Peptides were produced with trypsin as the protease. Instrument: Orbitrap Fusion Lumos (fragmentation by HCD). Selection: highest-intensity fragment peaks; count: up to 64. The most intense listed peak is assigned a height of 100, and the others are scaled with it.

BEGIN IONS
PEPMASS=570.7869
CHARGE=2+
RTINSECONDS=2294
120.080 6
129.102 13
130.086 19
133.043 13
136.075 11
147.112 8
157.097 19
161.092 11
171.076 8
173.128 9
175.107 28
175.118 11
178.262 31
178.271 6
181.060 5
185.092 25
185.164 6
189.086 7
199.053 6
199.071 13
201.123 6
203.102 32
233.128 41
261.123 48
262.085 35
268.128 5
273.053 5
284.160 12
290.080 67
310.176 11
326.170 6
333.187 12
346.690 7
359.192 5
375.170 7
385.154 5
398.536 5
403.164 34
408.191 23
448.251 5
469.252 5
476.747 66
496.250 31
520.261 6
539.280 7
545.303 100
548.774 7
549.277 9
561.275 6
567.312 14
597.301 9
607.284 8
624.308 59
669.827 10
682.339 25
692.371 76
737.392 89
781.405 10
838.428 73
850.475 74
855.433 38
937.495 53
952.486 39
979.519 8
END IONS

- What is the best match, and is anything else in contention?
  TSPYFPTTAR
Conf.: high

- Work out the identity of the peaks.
  175.12 -> y1, 448.25 -> y4, 545.30 -> y5, 692.37 -> y6, 346.69 -> y6^2, 855.43 -> y7, 952.49 -> y8, 476.75 -> y8^2, 520.26 -> y9^2, 189.09 -> b2, 171.08 -> b2-18, 268.13 -> b3-18, 161.09 -> a2, 408.19 -> int. PYF, 120.08 -> immonium F, 136.08 -> immonium Y
Probably co-isolated: TTVGVDGSLYK/2 at m/z 570.30, with 147.11 -> y1, 203.10 -> b2, 310.18 -> y2, 359.19 -> b4, 567.31 -> y5, 682.34 -> y6, 781.41 -> y7, 838.43 -> y8, 937.50 -> y9